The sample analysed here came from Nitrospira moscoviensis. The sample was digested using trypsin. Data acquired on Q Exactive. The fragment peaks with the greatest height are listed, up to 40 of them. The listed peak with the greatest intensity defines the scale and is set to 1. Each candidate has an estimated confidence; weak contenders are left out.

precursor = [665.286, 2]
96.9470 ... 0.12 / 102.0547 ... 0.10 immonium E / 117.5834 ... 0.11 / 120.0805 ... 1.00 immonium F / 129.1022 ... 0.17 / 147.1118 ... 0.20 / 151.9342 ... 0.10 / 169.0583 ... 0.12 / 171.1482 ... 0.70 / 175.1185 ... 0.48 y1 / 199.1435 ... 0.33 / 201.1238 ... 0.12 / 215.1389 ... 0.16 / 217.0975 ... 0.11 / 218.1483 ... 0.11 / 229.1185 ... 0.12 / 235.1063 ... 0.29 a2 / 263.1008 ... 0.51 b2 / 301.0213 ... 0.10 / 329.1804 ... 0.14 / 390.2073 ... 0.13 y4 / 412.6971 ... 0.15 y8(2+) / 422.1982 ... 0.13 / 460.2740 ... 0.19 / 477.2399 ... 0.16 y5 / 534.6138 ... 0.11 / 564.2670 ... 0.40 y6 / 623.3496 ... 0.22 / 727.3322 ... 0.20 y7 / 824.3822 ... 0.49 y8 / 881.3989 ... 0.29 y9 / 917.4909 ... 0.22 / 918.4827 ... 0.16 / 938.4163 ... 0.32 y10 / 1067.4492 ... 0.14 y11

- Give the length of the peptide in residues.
  13 amino acid residues.

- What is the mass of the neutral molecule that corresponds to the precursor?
  In daltons, 1328.557, from (m/z − 1.00728) × 2.

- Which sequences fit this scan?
  FDEGGPYSSSGAR
Confidence in the match: near certain

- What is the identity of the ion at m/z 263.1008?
  The peak at m/z 263.1008 comes from b2, that is, the first 2 residues (FD), charge 1+.

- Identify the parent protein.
  Uncharacterized protein (NITMOv2_0519, A0A0K2G7Q4), residues 329 to 341.

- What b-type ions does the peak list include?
  b2.